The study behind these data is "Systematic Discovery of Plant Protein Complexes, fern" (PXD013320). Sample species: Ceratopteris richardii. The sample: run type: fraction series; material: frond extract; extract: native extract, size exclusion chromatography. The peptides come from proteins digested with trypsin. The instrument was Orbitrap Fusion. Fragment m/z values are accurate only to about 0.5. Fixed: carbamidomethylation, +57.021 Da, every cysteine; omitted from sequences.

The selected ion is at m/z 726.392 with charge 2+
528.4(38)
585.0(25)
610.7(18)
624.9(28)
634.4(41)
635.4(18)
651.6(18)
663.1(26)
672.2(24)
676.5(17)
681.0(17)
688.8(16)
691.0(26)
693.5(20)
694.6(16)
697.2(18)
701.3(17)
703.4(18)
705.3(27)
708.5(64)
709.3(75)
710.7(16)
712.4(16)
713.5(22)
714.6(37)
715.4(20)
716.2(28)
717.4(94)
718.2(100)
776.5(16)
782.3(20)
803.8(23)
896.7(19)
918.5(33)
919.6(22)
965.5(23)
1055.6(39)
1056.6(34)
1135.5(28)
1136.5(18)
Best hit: ALVIHELEDDLGK
Confidence: 99%
Modifications: none | Share of listed intensity explained: 42% | Bond coverage: 7 of 12 | Protein match: Superoxide dismutase [Cu-Zn] (KP509_13G089500, A0A8T2THV0) | Protein positions: 173-185 | Species: Ceratopteris richardii
Ions assigned: y9++ at 528.4, y10++ at 585.0, y11++ at 634.4, y6 at 676.5, y12++ at 691.0, precursor-H2O++ at 717.4, precursor-NH3++ at 718.2, b7 at 776.5, y8 at 918.5, y8 13C at 919.6, y9 at 1055.6, b10 at 1135.5, b10 13C at 1136.5